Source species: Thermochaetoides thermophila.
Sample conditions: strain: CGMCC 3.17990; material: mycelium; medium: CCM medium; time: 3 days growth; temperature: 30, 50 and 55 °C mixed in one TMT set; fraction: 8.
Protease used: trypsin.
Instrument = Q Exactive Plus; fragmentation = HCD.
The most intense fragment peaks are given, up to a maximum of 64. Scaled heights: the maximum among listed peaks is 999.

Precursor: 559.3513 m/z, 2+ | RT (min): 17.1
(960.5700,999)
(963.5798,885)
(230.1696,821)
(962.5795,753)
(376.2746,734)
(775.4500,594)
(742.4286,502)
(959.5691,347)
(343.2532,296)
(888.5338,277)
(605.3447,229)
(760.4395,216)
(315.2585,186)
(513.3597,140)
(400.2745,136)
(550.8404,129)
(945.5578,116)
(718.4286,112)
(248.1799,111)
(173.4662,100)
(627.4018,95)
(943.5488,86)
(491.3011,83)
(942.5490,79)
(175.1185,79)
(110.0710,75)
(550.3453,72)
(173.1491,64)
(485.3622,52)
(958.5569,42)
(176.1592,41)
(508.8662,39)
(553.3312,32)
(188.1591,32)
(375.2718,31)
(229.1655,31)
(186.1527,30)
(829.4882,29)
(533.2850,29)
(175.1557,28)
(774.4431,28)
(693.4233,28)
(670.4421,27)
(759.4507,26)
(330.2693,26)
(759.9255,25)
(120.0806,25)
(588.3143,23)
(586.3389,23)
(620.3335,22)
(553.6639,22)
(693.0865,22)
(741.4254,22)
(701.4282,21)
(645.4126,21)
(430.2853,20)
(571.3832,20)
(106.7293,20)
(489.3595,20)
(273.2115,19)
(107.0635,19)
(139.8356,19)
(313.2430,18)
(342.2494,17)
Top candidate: [TMT6plex]-LGLGGDK[TMT6plex], 95%
Formula: C44[13C]8H90N10[15N]2O14
Bonds covered: 5 of 6
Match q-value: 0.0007
Residues the ladder does not order: none
Fragment matches:
- cleaved tag, 230.17
- y1, 376.27
- y6, 775.45
- b6, 742.43
- b1, 343.25
- y4, 605.34
- a1, 315.26
- b3, 513.36
- b2, 400.27
- precursor-NH3^2+, 550.84
- y5, 718.43
- b5, 627.40
- y2, 491.30
- precursor-H2O^2+, 550.35
- a3, 485.36
- y4-NH3, 588.31